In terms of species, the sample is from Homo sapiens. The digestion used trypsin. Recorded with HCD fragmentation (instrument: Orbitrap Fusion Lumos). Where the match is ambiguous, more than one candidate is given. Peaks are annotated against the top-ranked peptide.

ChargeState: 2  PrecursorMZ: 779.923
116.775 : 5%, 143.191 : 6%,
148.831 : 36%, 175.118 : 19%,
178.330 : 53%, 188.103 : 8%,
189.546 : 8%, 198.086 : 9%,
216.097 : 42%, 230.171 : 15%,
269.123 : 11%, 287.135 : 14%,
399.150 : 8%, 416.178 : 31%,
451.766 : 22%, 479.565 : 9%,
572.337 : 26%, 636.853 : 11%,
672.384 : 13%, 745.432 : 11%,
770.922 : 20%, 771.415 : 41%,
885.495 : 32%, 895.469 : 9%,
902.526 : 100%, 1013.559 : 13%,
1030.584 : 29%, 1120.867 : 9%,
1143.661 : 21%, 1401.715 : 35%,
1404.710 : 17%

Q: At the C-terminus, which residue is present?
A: R, arginine.

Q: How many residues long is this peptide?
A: It contains 12 residues.

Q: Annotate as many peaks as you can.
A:
175.118 → y1
188.103 → a2
198.086 → b2-H2O
216.097 → b2
230.171 → tag ion
269.123 → b3-H2O
287.135 → b3
399.150 → b4-NH3
416.178 → b4
451.766 → y6++
572.337 → y8++
636.853 → y9++
672.384 → y10++
770.922 → p-H2O++
771.415 → p-NH3++
885.495 → y6-NH3
902.526 → y6
1013.559 → y7-NH3
1030.584 → y7
1143.661 → y8

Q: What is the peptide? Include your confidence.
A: NTAELQPESGK[TMT6plex]R - 99%

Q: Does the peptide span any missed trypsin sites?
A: The number of missed sites is 1: after K11.

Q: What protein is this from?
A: Protein phosphatase 1G (PPM1G, O15355), residues 509 to 520.